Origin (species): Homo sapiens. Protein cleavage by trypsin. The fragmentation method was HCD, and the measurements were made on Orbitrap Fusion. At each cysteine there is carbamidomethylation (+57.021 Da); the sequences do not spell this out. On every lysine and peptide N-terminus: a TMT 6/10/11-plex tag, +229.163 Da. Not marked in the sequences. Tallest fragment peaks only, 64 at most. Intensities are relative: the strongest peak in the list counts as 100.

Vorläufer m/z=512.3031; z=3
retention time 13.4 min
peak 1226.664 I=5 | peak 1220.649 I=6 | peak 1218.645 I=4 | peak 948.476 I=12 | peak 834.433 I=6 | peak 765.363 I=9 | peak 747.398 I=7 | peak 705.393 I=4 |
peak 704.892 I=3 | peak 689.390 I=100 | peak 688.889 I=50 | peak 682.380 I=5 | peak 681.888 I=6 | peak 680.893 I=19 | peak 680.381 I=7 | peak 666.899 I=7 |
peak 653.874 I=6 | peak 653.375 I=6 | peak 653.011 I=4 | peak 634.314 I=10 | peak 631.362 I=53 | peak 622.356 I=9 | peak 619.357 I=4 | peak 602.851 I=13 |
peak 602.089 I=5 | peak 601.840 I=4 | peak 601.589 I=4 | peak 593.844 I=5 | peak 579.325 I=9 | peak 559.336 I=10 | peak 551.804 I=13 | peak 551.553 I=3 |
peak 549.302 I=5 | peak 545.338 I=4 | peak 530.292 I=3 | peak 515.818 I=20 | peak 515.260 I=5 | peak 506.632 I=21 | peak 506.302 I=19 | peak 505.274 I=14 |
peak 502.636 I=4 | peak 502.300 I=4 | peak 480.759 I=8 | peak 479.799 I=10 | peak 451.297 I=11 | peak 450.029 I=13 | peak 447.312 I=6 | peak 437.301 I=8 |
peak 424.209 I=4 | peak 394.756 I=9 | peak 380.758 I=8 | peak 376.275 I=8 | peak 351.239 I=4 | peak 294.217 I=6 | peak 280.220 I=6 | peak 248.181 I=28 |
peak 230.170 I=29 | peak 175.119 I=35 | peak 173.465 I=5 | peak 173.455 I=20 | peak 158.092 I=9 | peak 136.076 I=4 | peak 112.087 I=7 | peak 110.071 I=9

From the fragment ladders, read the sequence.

Converting the precursor at m/z 512.3031 (3+) to neutral mass gives 1533.887 Da.

For the y series, read from the C-terminus and start from water plus a proton (19.018):
y1 175.119: +156.101 = R
y? 505.274: +330.155 = an unresolved gap
y? 634.314: +129.040 = E
y? 747.398: +113.084 = L/I
y? 834.433: +87.035 = S
y? 948.476: +114.043 = N
Beyond the last y ion, up to the whole peptide (MH+): 586.42 = K(+229.16) with the terminal +229.16

Putting the steps together: KNSLE{330.155}R. This is not a full sequence. L is written for L/I.

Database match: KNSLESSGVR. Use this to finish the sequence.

330.155: SSGV, 330.154 by calculation
The whole peptide comes to 1533.888 Da, against 1533.887 measured.

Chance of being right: 0.99
Peak assignments: imm. R-NH3 (112.087); y1-NH3 (158.092); y1 (175.119); intact tag (230.170); b1(2+) (294.217); b2(2+) (351.239); b3(2+) (394.756); b4(2+) (451.297); y5 (505.274); precursor-H2O(3+) (506.302); precursor-NH3(3+) (506.632); b5(2+) (515.818); b6(2+) (559.336); b7-H2O(2+) (593.844); b7(2+) (602.851); b8-H2O(2+) (622.356); b8(2+) (631.362); y6 (634.314); b9(2+) (680.893); y7 (747.398); y8 (834.433); y9 (948.476)